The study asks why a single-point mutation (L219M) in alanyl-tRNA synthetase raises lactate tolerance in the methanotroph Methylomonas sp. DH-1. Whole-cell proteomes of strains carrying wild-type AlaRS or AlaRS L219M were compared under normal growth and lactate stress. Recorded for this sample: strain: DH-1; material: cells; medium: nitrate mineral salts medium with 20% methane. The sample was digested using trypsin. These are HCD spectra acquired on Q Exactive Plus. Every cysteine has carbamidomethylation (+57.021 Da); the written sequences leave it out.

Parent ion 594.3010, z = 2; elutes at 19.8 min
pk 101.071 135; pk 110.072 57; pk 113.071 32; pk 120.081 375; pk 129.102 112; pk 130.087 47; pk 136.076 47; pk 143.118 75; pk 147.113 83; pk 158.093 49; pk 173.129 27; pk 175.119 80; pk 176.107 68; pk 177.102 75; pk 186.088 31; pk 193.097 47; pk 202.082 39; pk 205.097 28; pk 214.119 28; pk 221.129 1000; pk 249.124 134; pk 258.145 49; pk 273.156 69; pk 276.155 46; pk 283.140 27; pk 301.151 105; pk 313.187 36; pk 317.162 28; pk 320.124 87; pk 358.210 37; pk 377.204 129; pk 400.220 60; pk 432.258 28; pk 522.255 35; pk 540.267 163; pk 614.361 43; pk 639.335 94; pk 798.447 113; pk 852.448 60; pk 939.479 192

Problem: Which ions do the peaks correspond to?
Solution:
mz,ion
120.081,Imm-F
129.102,y1-H2O
130.087,y1-NH3
136.076,Imm-Y
147.113,y1
202.082,SGG internal
214.119,GGV internal
221.129,a2
249.124,b2
258.145,y2-H2O
276.155,y2
301.151,SGGV internal
313.187,GGVV internal
377.204,y3
522.255,y4-H2O
540.267,y4
639.335,y5
852.448,y8
939.479,y9

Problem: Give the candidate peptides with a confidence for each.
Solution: TFSGGVVYTEK
Certainty: 0.99

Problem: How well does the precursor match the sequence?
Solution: The error is +0.4 ppm relative to the theoretical m/z of 594.3008.

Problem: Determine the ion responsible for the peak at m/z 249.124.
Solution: Ion: b2. m/z: 249.124. Corresponds to the first 2 residues (TF), charge 1+.

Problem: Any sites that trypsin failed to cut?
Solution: No missed sites.

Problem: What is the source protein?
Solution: Membrane protein insertase YidC (yidC, A0A177NMP4, Methylomonas koyamae), residues 242 to 252.